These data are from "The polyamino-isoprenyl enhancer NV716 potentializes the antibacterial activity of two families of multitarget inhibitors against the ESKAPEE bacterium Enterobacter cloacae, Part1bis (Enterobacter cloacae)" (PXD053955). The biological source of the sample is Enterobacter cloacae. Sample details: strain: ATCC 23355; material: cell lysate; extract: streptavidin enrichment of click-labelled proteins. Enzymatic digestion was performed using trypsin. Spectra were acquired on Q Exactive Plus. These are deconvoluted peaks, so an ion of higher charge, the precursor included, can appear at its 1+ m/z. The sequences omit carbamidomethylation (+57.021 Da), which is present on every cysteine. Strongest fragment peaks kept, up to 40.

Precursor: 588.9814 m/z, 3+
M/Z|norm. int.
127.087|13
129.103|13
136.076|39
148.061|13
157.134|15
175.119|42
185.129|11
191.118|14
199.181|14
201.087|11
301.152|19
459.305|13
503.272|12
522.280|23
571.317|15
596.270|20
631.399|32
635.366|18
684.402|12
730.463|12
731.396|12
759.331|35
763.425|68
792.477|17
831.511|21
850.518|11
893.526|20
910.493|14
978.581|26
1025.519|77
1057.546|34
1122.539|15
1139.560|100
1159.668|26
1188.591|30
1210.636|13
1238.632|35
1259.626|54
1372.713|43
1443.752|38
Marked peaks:
- 175.119: y1 +R
- 459.305: y3 +LK[Carbamyl]
- 792.477: y6 +GYL
- 893.526: y7 +T
- 596.270: b5
- 759.331: b6 +Y
- 136.076: Imm-Y
Sequence: HTEIDYITGYLLK[Carbamyl]R
Posterior probability: 0.40
Precursor neutral mass: 1763.922 Da